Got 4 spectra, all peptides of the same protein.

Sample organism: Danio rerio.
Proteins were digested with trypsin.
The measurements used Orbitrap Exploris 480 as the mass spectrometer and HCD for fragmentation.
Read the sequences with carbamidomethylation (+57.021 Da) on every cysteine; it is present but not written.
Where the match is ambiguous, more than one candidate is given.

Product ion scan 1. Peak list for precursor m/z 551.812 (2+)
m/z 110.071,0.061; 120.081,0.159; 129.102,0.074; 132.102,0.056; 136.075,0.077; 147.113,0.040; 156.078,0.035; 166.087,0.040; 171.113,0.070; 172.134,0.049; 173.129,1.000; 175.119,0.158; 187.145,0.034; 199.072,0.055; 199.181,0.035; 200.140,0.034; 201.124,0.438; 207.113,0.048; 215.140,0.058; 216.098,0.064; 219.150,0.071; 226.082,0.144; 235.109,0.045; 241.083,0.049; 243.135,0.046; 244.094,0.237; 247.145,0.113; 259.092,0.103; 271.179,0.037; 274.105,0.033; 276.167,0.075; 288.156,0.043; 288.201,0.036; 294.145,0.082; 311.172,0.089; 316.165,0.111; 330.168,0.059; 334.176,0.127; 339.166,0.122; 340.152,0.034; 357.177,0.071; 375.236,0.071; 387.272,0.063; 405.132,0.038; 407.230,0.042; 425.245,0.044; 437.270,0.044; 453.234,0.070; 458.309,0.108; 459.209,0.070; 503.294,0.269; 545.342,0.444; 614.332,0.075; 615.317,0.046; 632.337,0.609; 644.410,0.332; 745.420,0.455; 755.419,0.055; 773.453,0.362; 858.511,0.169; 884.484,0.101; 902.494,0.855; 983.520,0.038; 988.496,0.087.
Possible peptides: {"SIEEVSAVLR": "99%"}
Fragment annotation:
171.113	int. AV
173.129	a2
175.119	y1
201.124	b2
215.140	int. IE-CO
241.083	int. EE-H2O
243.135	int. IE
259.092	int. EE
271.179	y2-NH3
288.201	y2
330.168	b3
387.272	y3
458.309	y4
459.209	b4
545.342	y5
644.410	y6
773.453	y7
884.484	y8-H2O
902.494	y8

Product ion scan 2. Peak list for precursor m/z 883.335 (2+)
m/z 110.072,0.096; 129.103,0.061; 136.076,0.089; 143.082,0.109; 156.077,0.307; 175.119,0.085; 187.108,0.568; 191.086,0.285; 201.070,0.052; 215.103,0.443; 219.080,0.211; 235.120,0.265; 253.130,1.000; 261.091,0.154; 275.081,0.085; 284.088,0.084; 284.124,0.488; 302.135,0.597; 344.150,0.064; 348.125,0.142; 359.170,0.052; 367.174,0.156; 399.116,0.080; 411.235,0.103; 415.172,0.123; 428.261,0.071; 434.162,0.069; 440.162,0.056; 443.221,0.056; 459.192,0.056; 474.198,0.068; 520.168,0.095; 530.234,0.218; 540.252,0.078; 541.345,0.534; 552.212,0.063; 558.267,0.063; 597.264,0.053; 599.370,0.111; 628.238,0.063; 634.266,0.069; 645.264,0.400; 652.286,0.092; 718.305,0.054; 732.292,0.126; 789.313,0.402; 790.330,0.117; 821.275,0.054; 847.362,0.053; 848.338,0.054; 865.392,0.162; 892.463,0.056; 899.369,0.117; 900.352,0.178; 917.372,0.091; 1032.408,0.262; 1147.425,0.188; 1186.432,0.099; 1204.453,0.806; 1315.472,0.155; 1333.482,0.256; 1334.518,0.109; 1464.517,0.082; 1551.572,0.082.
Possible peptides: {"DVSMEGDDQGSDYNPH": "99%"}
Fragment annotation:
110.072	imm. H
136.076	imm. Y
156.077	y1
187.108	a2
191.086	int. SM-CO
201.070	int. SM-H2O
215.103	b2
219.080	int. SM
235.120	y2-H2O
253.130	y2
261.091	int. ME
284.124	b3-H2O
302.135	b3
348.125	int. SME
367.174	y3
415.172	b4-H2O
459.192	y8^2
530.234	y4
628.238	y5-NH3
645.264	y5
732.292	y6
789.313	y7
899.369	y8-H2O
900.352	y8-NH3
917.372	y8
1032.408	y9
1147.425	y10
1186.432	y11-H2O
1204.453	y11
1315.472	y12-H2O
1333.482	y12
1464.517	y13
1551.572	y14

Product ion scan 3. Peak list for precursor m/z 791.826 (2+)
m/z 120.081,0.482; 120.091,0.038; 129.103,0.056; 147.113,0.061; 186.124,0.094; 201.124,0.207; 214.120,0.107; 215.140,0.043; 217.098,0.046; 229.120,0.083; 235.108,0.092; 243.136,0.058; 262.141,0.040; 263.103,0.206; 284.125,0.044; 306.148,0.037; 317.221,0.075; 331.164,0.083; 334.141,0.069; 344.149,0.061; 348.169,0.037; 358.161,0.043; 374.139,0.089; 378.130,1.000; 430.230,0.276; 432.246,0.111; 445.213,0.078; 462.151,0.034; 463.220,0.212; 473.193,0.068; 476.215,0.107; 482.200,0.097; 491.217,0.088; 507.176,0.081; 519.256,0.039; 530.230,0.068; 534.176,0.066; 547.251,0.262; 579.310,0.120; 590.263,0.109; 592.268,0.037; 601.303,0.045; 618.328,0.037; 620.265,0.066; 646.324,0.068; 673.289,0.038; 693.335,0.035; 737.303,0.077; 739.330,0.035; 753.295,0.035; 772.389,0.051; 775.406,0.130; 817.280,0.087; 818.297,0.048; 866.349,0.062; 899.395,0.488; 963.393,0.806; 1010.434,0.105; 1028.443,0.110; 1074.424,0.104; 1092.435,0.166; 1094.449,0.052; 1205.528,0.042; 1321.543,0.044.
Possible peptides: {"FDDIEPEM(+15.99)CPADK": "99%"}
Fragment annotation:
120.081	imm. F
129.103	y1-H2O
147.113	y1
201.124	int. DI-CO
215.140	int. IE-CO
229.120	int. DI
235.108	a2
243.136	int. IE
262.141	y2
263.103	b2
284.125	int. PAD
344.149	int. DDI
358.161	int. DIE
374.139	int. PEM(+15.99)
378.130	b3
430.230	y4
463.220	a4
473.193	y8-H2O^2
482.200	y8^2
491.217	b4
590.263	y5
620.265	b5
737.303	y6
866.349	y7
899.395	y8-CH4SO
963.393	y8
1028.443	y9-CH4SO
1074.424	y9-H2O
1092.435	y9
1205.528	y10

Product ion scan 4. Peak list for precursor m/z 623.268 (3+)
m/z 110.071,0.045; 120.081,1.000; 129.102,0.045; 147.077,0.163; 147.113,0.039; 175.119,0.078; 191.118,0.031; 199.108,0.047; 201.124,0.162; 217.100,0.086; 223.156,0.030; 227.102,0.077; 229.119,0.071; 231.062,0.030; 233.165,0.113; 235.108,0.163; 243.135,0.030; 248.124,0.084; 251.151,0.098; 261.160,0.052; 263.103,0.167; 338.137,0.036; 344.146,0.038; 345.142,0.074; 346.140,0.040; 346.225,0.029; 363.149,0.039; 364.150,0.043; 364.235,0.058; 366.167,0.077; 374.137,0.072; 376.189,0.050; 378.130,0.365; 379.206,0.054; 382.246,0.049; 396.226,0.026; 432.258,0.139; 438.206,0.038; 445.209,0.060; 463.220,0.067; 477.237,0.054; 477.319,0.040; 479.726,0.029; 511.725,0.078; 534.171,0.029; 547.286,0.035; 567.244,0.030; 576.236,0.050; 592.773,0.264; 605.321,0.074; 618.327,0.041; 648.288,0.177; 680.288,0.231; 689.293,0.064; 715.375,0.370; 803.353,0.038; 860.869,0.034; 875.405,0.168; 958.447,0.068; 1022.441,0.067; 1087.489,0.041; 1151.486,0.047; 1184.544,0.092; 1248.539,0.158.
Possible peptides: {"FDDIEPEM(+15.99)CPADKER": "99%"}
Fragment annotation:
120.081	imm. F
175.119	y1
199.108	int. EP-CO
201.124	int. DI-CO
227.102	int. EP
229.119	int. DI
231.062	int. DD
235.108	a2
243.135	int. IE
263.103	b2
344.146	int. DDI
374.137	int. PEM(+15.99)
378.130	b3
432.258	y3
438.206	y7^2
479.726	y8-CH4SO^2
511.725	y8^2
534.171	int. PEM(+15.99)C
547.286	y4
567.244	y9-H2O^2
618.327	y5
680.288	y11-H2O^2
689.293	y11^2
715.375	y6
803.353	y13^2
860.869	y14^2
875.405	y7
958.447	y8-CH4SO
1022.441	y8
1087.489	y9-CH4SO
1151.486	y9
1184.544	y10-CH4SO
1248.539	y10

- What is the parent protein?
  Protein O-GlcNAcase (ogal, A0AC58GU75).

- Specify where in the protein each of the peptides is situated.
  FDDIEPEMCPADK (121-133), FDDIEPEMCPADKER (121-135), SIEEVSAVLR (211-220), DVSMEGDDQGSDYNPH (288-303).

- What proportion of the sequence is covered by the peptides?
  41/668 residues (6%).